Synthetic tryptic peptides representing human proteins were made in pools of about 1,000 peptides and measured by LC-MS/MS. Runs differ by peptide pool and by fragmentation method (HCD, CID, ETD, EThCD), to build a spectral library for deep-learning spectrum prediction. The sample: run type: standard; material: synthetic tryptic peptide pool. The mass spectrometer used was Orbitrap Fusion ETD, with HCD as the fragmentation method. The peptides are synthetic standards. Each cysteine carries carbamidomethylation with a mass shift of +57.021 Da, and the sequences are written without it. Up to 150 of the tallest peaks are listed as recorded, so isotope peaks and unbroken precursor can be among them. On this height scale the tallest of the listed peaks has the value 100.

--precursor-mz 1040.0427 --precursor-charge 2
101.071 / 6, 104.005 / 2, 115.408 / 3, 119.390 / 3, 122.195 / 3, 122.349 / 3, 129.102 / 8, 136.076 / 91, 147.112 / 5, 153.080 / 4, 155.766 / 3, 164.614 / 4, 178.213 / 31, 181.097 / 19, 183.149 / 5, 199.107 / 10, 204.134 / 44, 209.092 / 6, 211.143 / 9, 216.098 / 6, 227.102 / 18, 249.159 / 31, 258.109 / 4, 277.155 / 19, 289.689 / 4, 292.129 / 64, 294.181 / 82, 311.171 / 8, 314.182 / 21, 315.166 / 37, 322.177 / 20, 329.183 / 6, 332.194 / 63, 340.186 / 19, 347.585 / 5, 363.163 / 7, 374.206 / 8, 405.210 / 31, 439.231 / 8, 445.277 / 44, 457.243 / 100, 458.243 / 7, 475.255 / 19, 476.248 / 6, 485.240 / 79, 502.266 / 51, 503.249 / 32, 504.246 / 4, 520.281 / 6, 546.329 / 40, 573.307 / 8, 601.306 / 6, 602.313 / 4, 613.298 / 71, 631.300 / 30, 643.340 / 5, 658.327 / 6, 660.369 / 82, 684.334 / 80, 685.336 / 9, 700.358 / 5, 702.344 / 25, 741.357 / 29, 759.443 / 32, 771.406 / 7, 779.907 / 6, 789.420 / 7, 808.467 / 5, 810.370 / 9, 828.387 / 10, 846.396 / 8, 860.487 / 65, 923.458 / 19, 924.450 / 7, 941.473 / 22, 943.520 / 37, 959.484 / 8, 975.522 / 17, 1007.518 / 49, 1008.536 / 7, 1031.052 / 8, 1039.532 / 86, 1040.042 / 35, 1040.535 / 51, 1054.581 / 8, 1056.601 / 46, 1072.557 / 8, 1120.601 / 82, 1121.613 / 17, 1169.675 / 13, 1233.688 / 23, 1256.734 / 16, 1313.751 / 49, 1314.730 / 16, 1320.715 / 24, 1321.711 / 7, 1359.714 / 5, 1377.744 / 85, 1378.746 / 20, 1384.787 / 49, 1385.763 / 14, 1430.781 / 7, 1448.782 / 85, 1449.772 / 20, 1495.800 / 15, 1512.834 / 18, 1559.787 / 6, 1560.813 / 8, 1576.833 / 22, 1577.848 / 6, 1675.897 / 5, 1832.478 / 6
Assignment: EPLYQAGSILM(ox)TVNTLQGK [secure]
Modifications: oxidation on M11; Monoisotopic mass: 2078.0718 Da; Matched intensity: 84%; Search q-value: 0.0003; Measured neutral mass: 2078.071 Da; Residues whose order the peaks leave open: none
Peak identities: 101.071 (immonium Q), 129.102 (y1-H2O), 136.076 (immonium Y), 147.112 (y1), 183.149 (int. PL-CO), 199.107 (a2), 204.134 (y2), 209.092 (b2-H2O), 211.143 (int. PL), 216.098 (int. NT), 227.102 (b2), 249.159 (int. LY-CO), 277.155 (int. LY), 292.129 (int. YQ), 311.171 (int. NTL-H2O), 314.182 (y3-H2O), 315.166 (y3-NH3), 322.177 (b3-H2O), 329.183 (int. NTL), 332.194 (y3), 340.186 (b3), 363.163 (int. YQA), 374.206 (int. PLY), 405.210 (int. LYQ), 445.277 (y4), 457.243 (int. NTLQ), 458.243 (int. NTLQ 13C), 475.255 (a4), 476.248 (int. LYQA), 485.240 (b4-H2O), 502.266 (int. PLYQ), 503.249 (b4), 504.246 (b4 13C), 546.329 (y5), 573.307 (int. PLYQA), 613.298 (b5-H2O), 631.300 (b5), 643.340 (y6-NH3), 660.369 (y6), 684.334 (b6-H2O), 685.336 (b6-H2O 13C), 702.344 (b6), 741.357 (b7-H2O), 759.443 (y7), 779.907 (y15-H2O++), 828.387 (b8-H2O), 846.396 (b8), 860.487 (y8), 941.473 (b9-H2O), 943.520 (y9-CH4SO), 959.484 (b9), 975.522 (y18++), 1007.518 (y9), 1008.536 (y9 13C), 1040.042 (p++), 1040.535 (p++ 13C), 1056.601 (y10-CH4SO), 1072.557 (b10), 1120.601 (y10), 1121.613 (y10 13C), 1169.675 (y11-CH4SO), 1233.688 (y11), 1256.734 (y12-CH4SO), 1313.751 (y13-CH4SO), 1320.715 (y12), 1321.711 (y12 13C), 1359.714 (y13-H2O), 1377.744 (y13), 1378.746 (y13 13C), 1384.787 (y14-CH4SO), 1430.781 (y14-H2O), 1448.782 (y14), 1449.772 (y14 13C), 1512.834 (y15-CH4SO), 1559.787 (y15-NH3), 1560.813 (y15-NH3 13C), 1576.833 (y15), 1577.848 (y15 13C), 1675.897 (y16-CH4SO)